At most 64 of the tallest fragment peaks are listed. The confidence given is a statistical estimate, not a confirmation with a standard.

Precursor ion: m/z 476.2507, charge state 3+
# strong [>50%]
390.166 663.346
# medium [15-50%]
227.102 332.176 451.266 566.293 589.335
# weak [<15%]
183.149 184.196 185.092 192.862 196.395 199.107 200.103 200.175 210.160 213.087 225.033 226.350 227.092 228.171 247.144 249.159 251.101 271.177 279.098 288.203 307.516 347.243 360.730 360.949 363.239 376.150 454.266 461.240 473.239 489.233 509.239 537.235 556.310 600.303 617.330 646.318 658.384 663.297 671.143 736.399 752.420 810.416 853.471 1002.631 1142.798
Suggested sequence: KVPEYFPDYLR, probability 0.99
Modifications: none | Molecular formula: C69H99N15O18 | Theoretical neutral mass: 1425.7293 Da | Bond coverage: 7 of 10 | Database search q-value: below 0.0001 | Neutral mass: 1425.730 Da | Residues whose order the peaks leave open: K1-V2, P3-E4, L10-R11
Explained peaks: 185.092 -> internal PD-CO; 199.107 -> internal PE-CO; 200.175 -> a2; 210.160 -> b2-H2O; 213.087 -> internal PD; 227.102 -> internal PE; 228.171 -> b2; 251.101 -> internal DY-CO; 271.177 -> y2-NH3; 279.098 -> internal DY; 288.203 -> y2; 332.176 -> y5^2; 376.150 -> internal PDY; 390.166 -> internal PEY; 451.266 -> y3; 454.266 -> b4; 489.233 -> internal VPEY; 537.235 -> internal PEYF; 566.293 -> y4; 589.335 -> a5; 600.303 -> b5-NH3; 617.330 -> b5; 646.318 -> y5-NH3; 663.346 -> y5; 810.416 -> y6

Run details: The sample derives from Chlorobaculum tepidum TLS. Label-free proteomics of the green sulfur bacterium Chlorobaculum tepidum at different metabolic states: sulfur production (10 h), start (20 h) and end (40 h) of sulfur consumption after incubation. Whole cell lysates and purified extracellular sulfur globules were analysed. Conditions of this sample: material: whole cell lysate; time: 40 hours post incubation. Protease used: trypsin. Fragmentation = HCD.